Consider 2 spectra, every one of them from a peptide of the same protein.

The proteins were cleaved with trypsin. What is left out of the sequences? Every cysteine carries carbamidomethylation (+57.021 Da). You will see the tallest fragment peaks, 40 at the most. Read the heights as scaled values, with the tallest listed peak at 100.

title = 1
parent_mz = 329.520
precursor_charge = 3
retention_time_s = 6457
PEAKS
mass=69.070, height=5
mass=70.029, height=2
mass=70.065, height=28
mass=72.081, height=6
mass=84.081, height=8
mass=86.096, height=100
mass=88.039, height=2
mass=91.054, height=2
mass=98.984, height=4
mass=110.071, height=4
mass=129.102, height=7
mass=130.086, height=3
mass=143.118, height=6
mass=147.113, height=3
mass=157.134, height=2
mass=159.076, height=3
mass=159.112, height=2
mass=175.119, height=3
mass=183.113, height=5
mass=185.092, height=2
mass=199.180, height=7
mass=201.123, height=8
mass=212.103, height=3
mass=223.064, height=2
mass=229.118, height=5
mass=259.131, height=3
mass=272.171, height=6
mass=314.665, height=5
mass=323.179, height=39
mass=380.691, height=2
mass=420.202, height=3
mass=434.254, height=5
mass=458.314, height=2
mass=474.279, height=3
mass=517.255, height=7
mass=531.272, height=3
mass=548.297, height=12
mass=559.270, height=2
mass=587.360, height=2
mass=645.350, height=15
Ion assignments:
| m/z | ion |
|---|---|
| 147.113 | y1 +K |
| 434.254 | y3 +MR |
| 548.297 | y4 +N |
| 645.350 | y5 +P |
| 323.179 | y5^2 |
| 380.691 | y6^2 +D |
| 129.102 | y1-18 |
| 130.086 | y1-17 |
| 531.272 | y4-17 |
| 314.665 | y5-17^2 |
| 199.180 | a2 |
| 201.123 | internal LD-28 |
| 212.103 | internal PN |
| 229.118 | internal LD |
| 70.065 | imm(P) |
| 84.081 | imm(K-17) |
| 86.096 | imm(L/I) |
| 88.039 | imm(D) |
Plausible peptides:
1. ILDPNMRK | 99%

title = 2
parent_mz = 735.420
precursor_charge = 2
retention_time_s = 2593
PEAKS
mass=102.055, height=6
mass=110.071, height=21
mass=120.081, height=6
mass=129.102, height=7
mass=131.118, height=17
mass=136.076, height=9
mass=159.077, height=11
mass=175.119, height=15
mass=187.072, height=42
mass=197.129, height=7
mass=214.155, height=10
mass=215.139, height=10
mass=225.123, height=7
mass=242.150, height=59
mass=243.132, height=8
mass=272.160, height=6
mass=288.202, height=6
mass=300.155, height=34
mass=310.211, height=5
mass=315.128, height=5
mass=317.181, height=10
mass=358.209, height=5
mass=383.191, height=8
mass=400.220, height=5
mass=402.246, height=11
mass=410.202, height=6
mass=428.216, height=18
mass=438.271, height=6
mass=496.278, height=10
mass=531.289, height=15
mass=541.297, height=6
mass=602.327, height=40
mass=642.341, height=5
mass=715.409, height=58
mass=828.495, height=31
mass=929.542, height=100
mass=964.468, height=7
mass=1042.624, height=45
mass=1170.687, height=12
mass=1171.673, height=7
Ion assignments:
| m/z | ion |
|---|---|
| 175.119 | y1 +R |
| 288.202 | y2 +L |
| 402.246 | y3 +N |
| 531.289 | y4 +E |
| 602.327 | y5 +A |
| 715.409 | y6 +L |
| 358.209 | y6^2 |
| 828.495 | y7 +I |
| 929.542 | y8 +T |
| 1042.624 | y9 +I |
| 1170.687 | y10 +Q |
| 187.072 | b2 +GE |
| 300.155 | b3 +L |
| 428.216 | b4 +Q |
| 541.297 | b5 +I |
| 642.341 | b6 +T |
| 410.202 | b4-18 |
| 159.077 | a2 |
| 272.160 | a3 |
| 400.220 | a4 |
| 197.129 | internal IT-18 |
| 214.155 | internal LQ-28 |
| 215.139 | internal IT |
| 225.123 | internal EL-18 |
| 242.150 | internal LQ |
| 243.132 | internal EL |
| 315.128 | internal AEN |
| 102.055 | imm(E) |
Plausible peptides:
1. GELQITILAENLR | 99%

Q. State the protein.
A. Large ribosomal subunit assembly factor BipA (bipA, O25225, Helicobacter pylori).

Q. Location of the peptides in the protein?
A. GELQITILAENLR (360-372), ILDPNMRK (588-595).

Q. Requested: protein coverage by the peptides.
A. The peptides include 21 of the 599 residues of the protein (4%).